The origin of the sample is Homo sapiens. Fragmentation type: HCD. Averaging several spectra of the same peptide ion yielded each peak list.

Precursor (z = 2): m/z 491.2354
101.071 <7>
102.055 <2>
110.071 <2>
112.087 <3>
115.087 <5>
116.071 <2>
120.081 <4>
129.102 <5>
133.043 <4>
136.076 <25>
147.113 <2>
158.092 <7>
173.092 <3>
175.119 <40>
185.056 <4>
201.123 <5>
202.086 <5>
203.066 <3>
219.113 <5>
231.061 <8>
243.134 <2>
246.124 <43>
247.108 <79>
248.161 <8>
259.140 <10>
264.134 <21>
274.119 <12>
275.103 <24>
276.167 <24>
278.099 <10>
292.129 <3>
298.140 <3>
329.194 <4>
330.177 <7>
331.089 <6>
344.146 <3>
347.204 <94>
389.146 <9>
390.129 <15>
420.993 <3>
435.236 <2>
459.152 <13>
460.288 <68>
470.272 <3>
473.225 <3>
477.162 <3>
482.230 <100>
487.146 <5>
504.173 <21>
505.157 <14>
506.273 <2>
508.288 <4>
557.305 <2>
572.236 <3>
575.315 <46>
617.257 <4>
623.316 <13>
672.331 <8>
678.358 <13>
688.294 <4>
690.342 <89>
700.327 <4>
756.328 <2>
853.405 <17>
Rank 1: QYDDIATR, 99%
Mods: none
Fragment annotation:
175.12,y1
276.17,y2
347.20,y3
460.29,y4
575.32,y5
690.34,y6
853.41,y7
292.13,b2
158.09,y1-NH3
259.14,y2-NH3
329.19,y3-H2O
330.18,y3-NH3
557.31,y5-H2O
672.33,y6-H2O
274.12,b2-H2O
275.10,b2-NH3
389.15,b3-H2O
390.13,b3-NH3
504.17,b4-H2O
505.16,b4-NH3
617.26,b5-H2O
688.29,b6-H2O
101.07,a1
264.13,a2
482.23,prec-H2O++
173.09,internal AT
203.07,internal DD-CO
231.06,internal DD
344.15,internal DDI
112.09,immonium R-NH3
136.08,immonium Y